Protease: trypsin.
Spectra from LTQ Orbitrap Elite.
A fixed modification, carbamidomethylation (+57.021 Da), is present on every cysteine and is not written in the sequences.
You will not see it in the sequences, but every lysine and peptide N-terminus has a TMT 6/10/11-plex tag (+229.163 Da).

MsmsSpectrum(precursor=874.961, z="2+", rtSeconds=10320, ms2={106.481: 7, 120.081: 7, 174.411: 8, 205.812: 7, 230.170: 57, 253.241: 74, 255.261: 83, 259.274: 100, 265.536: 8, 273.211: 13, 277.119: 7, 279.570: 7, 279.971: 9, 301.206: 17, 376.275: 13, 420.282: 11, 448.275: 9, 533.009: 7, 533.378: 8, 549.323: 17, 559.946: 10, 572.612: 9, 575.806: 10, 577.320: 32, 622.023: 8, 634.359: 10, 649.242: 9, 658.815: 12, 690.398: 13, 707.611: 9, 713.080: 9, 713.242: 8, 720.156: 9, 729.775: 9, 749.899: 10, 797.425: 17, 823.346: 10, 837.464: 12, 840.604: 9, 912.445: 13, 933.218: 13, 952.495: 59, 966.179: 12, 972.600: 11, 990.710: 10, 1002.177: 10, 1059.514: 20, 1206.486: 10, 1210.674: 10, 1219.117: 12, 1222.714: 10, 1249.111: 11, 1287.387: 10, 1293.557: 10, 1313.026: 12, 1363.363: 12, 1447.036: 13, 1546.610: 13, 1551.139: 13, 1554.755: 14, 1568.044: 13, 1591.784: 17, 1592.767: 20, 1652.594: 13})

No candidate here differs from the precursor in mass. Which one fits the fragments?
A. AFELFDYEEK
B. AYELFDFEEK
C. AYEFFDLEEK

The answer is A.

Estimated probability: 99%
Interpreted peaks:
120.08,F immonium
230.17,tag ion
273.21,a1
301.21,b1
376.28,y1
420.28,a2
448.28,b2
549.32,a3
577.32,b3
634.36,y3
690.40,b4
797.43,y4
837.46,b5
912.45,y5
952.50,b6
1059.51,y6